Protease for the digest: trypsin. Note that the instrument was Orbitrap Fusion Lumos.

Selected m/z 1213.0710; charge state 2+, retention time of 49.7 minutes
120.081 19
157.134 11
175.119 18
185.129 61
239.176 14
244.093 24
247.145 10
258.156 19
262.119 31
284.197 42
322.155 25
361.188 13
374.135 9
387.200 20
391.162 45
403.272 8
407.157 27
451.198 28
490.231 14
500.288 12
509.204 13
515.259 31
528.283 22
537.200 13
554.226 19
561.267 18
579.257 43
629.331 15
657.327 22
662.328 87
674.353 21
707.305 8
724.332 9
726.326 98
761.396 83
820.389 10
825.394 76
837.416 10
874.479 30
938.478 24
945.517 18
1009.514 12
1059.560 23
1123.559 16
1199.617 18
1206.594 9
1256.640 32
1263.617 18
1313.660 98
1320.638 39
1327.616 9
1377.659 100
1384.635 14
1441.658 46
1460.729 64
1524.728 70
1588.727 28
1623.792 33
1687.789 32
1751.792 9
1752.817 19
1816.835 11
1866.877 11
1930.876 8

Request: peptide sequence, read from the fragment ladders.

The precursor at m/z 1213.0710 with charge 2+ has a neutral mass of 2424.127 Da.

Reading the y ions from the C-terminus, with water plus a proton (19.018) as the start:
y1 175.119: +156.101 = R
y2 322.155: +147.036 = M(+15.99)
y3 451.198: +129.043 = E
y4 579.257: +128.059 = Q
y5 726.326: +147.069 = F
y6 825.394: +99.068 = V
y7 938.478: +113.084 = L/I
y8 1009.514: +71.036 = A
y9 1123.559: +114.045 = N
y11 1327.616: +204.057 = maybe G + M(+15.99); order not shown
y12 1384.635: +57.019 = G
y13 1441.658: +57.023 = G
y14 1588.727: +147.069 = F
y15 1751.792: +163.065 = Y
Interval from the last y ion to the full peptide (MH+): 673.34 = an unassigned stretch

b ladder as read from the N-terminus, with a proton (1.007) as the base:
b2 185.129: +184.122 = maybe A + L/I; order not shown
b3 284.197: +99.068 = V
b? 674.353: +390.156 = an unassigned stretch
b? 837.416: +163.063 = Y

Together the steps give (184.122 Da)V(390.156 Da)YFGG(204.057 Da)NALVFQEM(ox)R, with each open stretch written as its mass. Each L may be isoleucine.

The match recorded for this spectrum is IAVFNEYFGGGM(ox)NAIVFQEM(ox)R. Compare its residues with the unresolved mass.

184.122 = IA (calculated 184.121)
390.156 = FNE (calculated 390.154)
204.057 = GM(ox) (calculated 204.057)
Its calculated mass is 2424.124 Da, and the precursor gives 2424.127.

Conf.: 0.99
Matched peaks: 175.119 y1; 322.155 y2; 451.198 y3; 579.257 y4; 726.326 y5; 825.394 y6; 938.478 y7; 1009.514 y8; 1123.559 y9; 1327.616 y11; 1384.635 y12; 1441.658 y13; 1588.727 y14; 1751.792 y15; 185.129 b2; 284.197 b3; 674.353 b6; 837.416 b7; 258.156 y2-CH4SO; 387.200 y3-CH4SO; 515.259 y4-CH4SO; 662.328 y5-CH4SO; 761.396 y6-CH4SO; 874.479 y7-CH4SO; 945.517 y8-CH4SO; 1059.560 y9-CH4SO; 1206.594 y10-CH4SO; 1263.617 y11-CH4SO; 1320.638 y12-CH4SO; 1377.659 y13-CH4SO; 1524.728 y14-CH4SO; 1687.789 y15-CH4SO; 1816.835 y16-CH4SO; 1930.876 y17-CH4SO; 528.283 b5-NH3; 657.327 b6-NH3; 820.389 b7-NH3; 157.134 a2; 262.119 int FGG; 361.188 int VFN; 391.162 int FNE; 407.157 int NEY; 490.231 int VFNE; 554.226 int FNEY; 120.081 immonium F